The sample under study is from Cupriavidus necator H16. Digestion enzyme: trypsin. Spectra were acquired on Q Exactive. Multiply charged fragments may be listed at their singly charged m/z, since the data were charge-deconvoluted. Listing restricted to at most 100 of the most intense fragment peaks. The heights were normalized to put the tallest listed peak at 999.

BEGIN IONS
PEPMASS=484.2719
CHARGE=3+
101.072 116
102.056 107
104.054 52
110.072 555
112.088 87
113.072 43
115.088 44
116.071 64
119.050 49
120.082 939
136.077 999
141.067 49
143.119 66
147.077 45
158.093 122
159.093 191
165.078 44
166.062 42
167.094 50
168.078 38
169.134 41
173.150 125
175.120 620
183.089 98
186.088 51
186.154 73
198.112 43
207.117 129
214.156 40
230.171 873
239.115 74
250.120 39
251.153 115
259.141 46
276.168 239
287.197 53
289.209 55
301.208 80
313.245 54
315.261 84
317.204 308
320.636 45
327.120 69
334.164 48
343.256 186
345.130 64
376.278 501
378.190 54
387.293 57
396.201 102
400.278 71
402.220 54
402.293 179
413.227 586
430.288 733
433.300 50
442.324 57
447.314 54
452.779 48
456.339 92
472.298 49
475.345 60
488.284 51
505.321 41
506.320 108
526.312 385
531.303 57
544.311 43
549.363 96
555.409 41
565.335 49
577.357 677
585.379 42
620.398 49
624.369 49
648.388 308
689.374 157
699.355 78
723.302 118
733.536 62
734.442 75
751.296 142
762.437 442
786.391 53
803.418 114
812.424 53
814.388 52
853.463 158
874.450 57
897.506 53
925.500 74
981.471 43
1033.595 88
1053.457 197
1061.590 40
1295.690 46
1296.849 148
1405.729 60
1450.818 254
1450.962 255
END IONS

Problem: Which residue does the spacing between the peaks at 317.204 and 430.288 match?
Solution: Gap 113.084: leucine or isoleucine (L/I), residue mass 113.084.

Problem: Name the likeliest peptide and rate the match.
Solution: (tmt)-SIFANYLHTR - 99%

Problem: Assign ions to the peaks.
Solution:
imm. H: 110.072
imm. R-NH3: 112.088
imm. F: 120.082
imm. Y: 136.077
y1-NH3: 158.093
y1: 175.120
internal AN: 186.088
y3-H2O²⁺: 198.112
y3²⁺: 207.117
intact tag: 230.171
internal HT: 239.115
internal LH: 251.153
y2-NH3: 259.141
y2: 276.168
a1: 289.209
b1: 317.204
y3-NH3: 396.201
a2: 402.293
y3: 413.227
b2: 430.288
y4: 526.312
a3: 549.363
b3: 577.357
a4: 620.398
b4: 648.388
y5: 689.374
a5: 734.442
b5: 762.437
y6-NH3: 786.391
y6: 803.418
y7: 874.450
a6: 897.506
b6: 925.500

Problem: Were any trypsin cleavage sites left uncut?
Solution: No.

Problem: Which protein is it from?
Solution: Glycosyltransferase involved in cell wall biogenesis (wcaA, Q0K7Q1), residues 89 to 98; it is shared, with other genes numbering 1.

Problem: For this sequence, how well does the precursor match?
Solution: The error is +0.5 ppm, given a calculated m/z of 484.2717.